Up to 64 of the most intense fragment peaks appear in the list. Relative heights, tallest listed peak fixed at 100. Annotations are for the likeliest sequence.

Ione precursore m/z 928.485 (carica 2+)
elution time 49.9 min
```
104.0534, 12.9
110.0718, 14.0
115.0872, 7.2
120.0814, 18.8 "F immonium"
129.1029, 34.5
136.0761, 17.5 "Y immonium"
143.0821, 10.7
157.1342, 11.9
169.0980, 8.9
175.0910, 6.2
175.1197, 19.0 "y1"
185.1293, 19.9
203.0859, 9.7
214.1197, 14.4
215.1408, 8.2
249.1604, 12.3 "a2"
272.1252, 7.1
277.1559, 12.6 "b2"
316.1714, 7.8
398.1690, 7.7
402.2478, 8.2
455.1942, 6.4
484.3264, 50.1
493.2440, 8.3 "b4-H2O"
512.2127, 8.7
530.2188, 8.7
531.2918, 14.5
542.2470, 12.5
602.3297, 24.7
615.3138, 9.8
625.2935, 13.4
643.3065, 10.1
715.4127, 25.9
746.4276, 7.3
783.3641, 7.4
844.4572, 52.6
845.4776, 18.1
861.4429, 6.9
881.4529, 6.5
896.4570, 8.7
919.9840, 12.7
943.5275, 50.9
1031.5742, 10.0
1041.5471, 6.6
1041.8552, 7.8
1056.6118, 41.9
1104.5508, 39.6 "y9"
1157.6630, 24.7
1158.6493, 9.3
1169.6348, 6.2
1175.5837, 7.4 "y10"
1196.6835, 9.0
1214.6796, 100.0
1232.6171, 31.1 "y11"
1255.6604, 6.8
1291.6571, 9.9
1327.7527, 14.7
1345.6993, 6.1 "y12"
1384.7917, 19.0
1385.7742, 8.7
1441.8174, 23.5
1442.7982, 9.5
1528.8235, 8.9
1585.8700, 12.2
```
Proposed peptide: IYFSIGAPFEDAWLAR, 0.90
PTMs: none
Monoisotopic mass: 1854.9305 Da
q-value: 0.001
Protein: Cation ABC transporter, periplasmc-binding protein (DVU_1343, Q72CE0)
Protein positions: 100-115

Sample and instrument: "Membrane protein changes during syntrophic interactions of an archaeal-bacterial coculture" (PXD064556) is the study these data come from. Species in the dataset: Nitratidesulfovibrio vulgaris str. Hildenborough and Methanococcus maripaludis S2. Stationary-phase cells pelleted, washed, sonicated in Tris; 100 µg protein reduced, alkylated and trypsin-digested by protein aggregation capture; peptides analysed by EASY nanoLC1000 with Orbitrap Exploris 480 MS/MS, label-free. Sample details: material: whole cells; medium: CCMA medium, anaerobic, 37 °C; time: stationary phase. Proteins were subjected to digestion with trypsin. Acquired on Orbitrap Exploris 480 with HCD.